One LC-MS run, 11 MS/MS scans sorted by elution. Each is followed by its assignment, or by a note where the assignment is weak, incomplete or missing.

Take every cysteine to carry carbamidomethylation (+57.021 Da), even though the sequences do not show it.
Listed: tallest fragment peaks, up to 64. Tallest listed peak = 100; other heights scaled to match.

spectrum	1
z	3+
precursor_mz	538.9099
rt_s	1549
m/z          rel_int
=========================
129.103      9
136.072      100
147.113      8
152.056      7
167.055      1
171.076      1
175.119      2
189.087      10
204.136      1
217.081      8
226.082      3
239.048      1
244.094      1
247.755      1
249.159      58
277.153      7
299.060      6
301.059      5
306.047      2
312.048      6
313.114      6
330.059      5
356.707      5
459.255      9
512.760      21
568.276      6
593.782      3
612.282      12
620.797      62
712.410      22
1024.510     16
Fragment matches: y1+ +K 147.113, y4+ +PSQ 459.255, y6+ +PR 712.410, y6++ 356.707, b2+ +YI 277.153, y1-H2O+ 129.103, y9-H3PO4+ 1024.510, y9-H3PO4++ 512.760, y11-H3PO4++ 620.797, a2+ 249.159, SE-CO internal 189.087, SE internal 217.081, EN-H2O internal 226.082, EN internal 244.094
Peptide matches:
#1 YISENES(+79.97)PRPSQK (90%)
Mass error: -0.5 ppm | Share of listed intensity explained: 59% | Neutral mass: 1613.708 Da

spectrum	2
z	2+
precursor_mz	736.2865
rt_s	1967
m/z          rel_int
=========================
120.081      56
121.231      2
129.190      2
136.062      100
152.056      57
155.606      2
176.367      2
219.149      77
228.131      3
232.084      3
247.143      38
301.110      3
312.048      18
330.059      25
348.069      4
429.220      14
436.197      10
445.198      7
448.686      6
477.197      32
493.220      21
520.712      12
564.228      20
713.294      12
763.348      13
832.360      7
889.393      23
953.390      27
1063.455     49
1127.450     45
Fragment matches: y4+ 436.197, y5+ +G 493.220, y7+ +GY 713.294, b2+ +FV 247.143, y5-CH4SO+ 429.220, y9-CH4SO+ 763.348, y10-H3PO4++ 448.686, y11-H3PO4+ 953.390, y11-H3PO4++ 477.197, y12-H3PO4++ 520.712, y13-H3PO4+ 1127.450, y13-H3PO4++ 564.228, a2+ 219.149, immonium F 120.081
Peptide matches:
#1 FVSSGS(+79.97)GGGYGGGM(+15.99)R (99%)
Mass error: -1.0 ppm | Share of listed intensity explained: 56% | Neutral mass: 1470.558 Da

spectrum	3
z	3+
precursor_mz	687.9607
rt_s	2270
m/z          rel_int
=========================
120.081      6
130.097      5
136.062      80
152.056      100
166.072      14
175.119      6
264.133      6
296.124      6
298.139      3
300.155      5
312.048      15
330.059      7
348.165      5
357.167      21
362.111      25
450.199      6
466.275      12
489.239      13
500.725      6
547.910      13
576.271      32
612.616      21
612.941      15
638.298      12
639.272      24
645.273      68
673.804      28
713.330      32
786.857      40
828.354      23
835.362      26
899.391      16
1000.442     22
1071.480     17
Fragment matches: y8+ 1000.442, y8++ 500.725, y10++ +NY 639.272, b7+ 899.391, b7++ 450.199, b13++ 828.354, immonium F 120.081
Peptide matches:
#1 SHYLM(+15.99)HNYPAFMM(+15.99)EMK (40%)
#2 SHYLM(+15.99)HNYPAFM(+15.99)MEMK (35%)
#3 SHYLM(+15.99)HNYPAFMMEM(+15.99)K (15%)
The doubt is over which residue is modified.
Neutral mass: 2060.860 Da

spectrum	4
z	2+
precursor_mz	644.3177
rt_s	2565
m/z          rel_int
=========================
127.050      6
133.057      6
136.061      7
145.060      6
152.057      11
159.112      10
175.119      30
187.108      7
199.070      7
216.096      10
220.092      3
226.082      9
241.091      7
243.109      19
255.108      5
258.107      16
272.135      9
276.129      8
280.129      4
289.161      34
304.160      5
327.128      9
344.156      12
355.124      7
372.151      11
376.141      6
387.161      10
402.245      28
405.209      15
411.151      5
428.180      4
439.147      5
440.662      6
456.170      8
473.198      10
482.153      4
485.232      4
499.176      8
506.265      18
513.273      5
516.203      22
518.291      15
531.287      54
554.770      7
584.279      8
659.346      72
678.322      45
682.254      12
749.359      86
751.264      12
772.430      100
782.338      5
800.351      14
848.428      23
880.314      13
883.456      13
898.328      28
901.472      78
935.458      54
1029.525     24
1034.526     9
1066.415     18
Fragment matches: y1+ +R 175.119, y7+ 772.430, y8+ +E 901.472, b2+ +EQ 258.107, b4+ +EE 516.203, y8-H2O+ 883.456, b4-NH3+ 499.176
Peptide matches:
#1 EQEEADIAARR (90%)
Mass error: -0.5 ppm | Share of listed intensity explained: 24% | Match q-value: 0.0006 | Neutral mass: 1286.621 Da

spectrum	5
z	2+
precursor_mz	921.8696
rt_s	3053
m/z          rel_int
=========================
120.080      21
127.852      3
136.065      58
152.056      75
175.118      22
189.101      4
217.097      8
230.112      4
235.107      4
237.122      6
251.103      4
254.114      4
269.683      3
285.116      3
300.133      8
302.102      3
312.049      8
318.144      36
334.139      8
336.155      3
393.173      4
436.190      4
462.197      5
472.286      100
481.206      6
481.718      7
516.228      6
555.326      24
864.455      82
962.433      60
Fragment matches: y1+ +R 175.118, y4+ +PSL 472.286, y8+ 962.433, y8++ 481.718, b2+ +FS 235.107, b3+ +T 336.155, y5-H3PO4+ 555.326, y8-H3PO4+ 864.455, y9-H3PO4++ 516.228, b2-H2O+ 217.097, b3-H2O+ 318.144, b4-H2O+ 481.206, YS internal 251.103, immonium F 120.080
Peptide matches:
#1 FSTYSQS(+79.97)PPDT(+79.97)PSLR (75%)
#2 FSTYS(+79.97)QSPPDT(+79.97)PSLR (25%)
The doubt is over which residue is modified.
Neutral mass: 1841.725 Da

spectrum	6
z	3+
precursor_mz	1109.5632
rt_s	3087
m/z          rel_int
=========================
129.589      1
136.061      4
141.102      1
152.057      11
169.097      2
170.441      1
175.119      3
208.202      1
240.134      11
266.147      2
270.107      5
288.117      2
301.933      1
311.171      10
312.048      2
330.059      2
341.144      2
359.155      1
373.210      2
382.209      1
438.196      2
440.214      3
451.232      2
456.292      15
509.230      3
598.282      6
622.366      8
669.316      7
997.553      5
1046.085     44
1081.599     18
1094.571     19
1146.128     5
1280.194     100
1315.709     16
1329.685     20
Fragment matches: y1+ +R 175.119, y4+ +PAI 456.292, y25++ 1329.685, b3+ +ESA 288.117, b4+ +A 359.155, b7+ +PAA 598.282, b8+ +A 669.316, y6-H3PO4+ 622.366, y19-H3PO4++ 997.553, y20-H3PO4++ 1046.085, y21-H3PO4++ 1081.599, y22-H3PO4++ 1146.128, b3-H2O+ 270.107, b4-H2O+ 341.144, b5-H2O+ 438.196, b6-H2O+ 509.230, AP-CO internal 141.102, AP internal 169.097, AAP internal 240.134, APP internal 266.147, AAPA internal 311.171
Peptide matches:
#1 ESAAPAAAPTAEAPPPSVVTRPEPQALPS(+79.97)PAIR (90%)
Mass error: -0.9 ppm | Share of listed intensity explained: 51% | Neutral mass: 3325.668 Da

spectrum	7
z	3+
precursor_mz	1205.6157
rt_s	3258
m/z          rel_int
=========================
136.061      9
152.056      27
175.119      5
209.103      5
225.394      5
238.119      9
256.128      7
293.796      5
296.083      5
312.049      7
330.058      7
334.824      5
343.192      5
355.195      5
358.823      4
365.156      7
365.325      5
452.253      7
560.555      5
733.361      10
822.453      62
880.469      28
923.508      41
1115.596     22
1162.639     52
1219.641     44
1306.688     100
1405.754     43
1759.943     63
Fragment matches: y1+ +R 175.119, y7+ 822.453, y8+ +T 923.508, y11+ +PAA 1162.639, y12+ +G 1219.641, y13+ +S 1306.688, y14+ +V 1405.754, y18+ 1759.943, y18++ 880.469, b2+ +AH 209.103, b4-H3PO4+ 365.156, b8-H3PO4+ 733.361, PAS-H2O internal 238.119, PAS internal 256.128, AVSP internal 355.195
Peptide matches:
#1 AHSS(+79.97)PASLQLGAVSPGTLTPTGVVSGPAATPTAQHLR (45%)
#2 AHSSPASLQLGAVS(+79.97)PGTLTPTGVVSGPAATPTAQHLR (15%)
#3 AHS(+79.97)SPASLQLGAVSPGTLTPTGVVSGPAATPTAQHLR (10%)
#4 AHSSPASLQLGAVSPGTLT(+79.97)PTGVVSGPAATPTAQHLR (10%)
The doubt is over which residue is modified.
Neutral mass: 3613.825 Da

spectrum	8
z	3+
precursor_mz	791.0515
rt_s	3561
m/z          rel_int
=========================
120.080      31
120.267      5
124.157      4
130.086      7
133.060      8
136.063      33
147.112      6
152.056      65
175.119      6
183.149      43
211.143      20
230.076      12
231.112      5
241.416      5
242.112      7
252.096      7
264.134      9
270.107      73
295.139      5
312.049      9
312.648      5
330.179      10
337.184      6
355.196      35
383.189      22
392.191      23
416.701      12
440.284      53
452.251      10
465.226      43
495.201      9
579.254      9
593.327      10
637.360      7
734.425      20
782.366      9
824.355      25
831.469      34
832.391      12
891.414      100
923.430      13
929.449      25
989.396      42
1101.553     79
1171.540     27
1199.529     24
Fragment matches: y1+ +K 147.112, y4+ +PPV 440.284, y8+ 832.391, y8++ 416.701, y9+ +P 929.449, y9++ 465.226, b11+ 1171.540, y1-NH3+ 130.086, y5-H2O++ 295.139, y7-H3PO4+ 637.360, y8-H3PO4+ 734.425, y9-H3PO4+ 831.469, b3-H2O+ 330.179, PDAV internal 383.189, immonium F 120.080
Peptide matches:
#1 ISFPPSCPDAVVATPPGAS(+79.97)PPVK (90%)
Mass error: -0.2 ppm | Share of listed intensity explained: 31% | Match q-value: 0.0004 | Neutral mass: 2370.133 Da

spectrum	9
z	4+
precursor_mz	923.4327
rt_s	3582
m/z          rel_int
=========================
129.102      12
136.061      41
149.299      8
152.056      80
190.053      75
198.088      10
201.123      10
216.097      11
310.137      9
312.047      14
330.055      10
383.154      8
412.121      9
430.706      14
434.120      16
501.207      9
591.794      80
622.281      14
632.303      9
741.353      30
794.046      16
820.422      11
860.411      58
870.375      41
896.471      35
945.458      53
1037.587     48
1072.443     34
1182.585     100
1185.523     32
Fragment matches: y12+ 1182.585, y12++ 591.794, y16++ 820.422, b7+ 870.375, b8++ +M 501.207, b9+ +A 1072.443, b10+ +L 1185.523
Peptide matches:
#1 HNLFEDNMALPSES(+79.97)VSSLTDLKPPTGSNQASPAR (15%)
#2 HNLFEDNMALPS(+79.97)ESVSSLTDLKPPTGSNQASPAR (15%)
#3 HNLFEDNMALPSESVS(+79.97)SLTDLKPPTGSNQASPAR (15%)
#4 HNLFEDNMALPSESVSS(+79.97)LTDLKPPTGSNQASPAR (10%)
The doubt is over which residue is modified.
Neutral mass: 3689.702 Da

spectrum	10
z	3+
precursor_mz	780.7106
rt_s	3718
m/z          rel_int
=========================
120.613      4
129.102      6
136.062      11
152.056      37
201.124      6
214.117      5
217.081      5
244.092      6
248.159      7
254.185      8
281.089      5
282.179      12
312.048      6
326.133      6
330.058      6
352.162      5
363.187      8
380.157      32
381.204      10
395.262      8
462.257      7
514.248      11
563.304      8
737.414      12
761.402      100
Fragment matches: y2+ +TK 248.159, y3+ +D 363.187, y4+ +V 462.257, y5+ +T 563.304, y7+ +PT 761.402, y7++ 381.204, b2+ +S(+79.97)L 281.089, b3+ +V 380.157, y1-H2O+ 129.102, b3-H3PO4+ 282.179, b4-H3PO4+ 395.262, b7-H3PO4+ 737.414, a3+ 352.162, VT internal 201.124, NV internal 214.117, TD internal 217.081, EN internal 244.092, PTTVD internal 514.248
Peptide matches:
#1 S(+79.97)LVLENVTDTAQDIPTTVDTK (90%)
Mass error: -1.9 ppm | Share of listed intensity explained: 76% | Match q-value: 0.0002 | Neutral mass: 2339.110 Da

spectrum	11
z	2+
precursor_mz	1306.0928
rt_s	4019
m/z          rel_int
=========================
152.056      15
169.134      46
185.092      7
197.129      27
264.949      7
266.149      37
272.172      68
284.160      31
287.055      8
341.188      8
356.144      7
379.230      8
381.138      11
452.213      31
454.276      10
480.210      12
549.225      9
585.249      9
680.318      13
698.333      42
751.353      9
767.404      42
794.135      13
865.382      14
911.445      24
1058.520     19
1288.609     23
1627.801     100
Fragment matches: y2+ +PR 272.172, y7+ 865.382, b6+ 585.249, b7+ +L 698.333, y3-H3PO4+ 341.188, y4-H3PO4+ 454.276, y7-H3PO4+ 767.404, y9-H3PO4+ 911.445, y10-H3PO4+ 1058.520, y12-H3PO4+ 1288.609, y15-H3PO4+ 1627.801, b4-H2O+ 381.138, b5-H2O+ 480.210, b7-H2O+ 680.318, PV-CO internal 169.134, SP internal 185.092, PV internal 197.129, PVS-H2O internal 266.149, PVS internal 284.160
Peptide matches:
#1 EGDPVSLSTPLETEFGSPSELS(+79.97)PR (90%)
Mass error: -1.1 ppm | Share of listed intensity explained: 83% | Neutral mass: 2610.171 Da

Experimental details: This one is from Homo sapiens. Recorded for this sample: material: cancer cell line. The peptides come from proteins digested with trypsin. Spectrometer: Q Exactive Plus.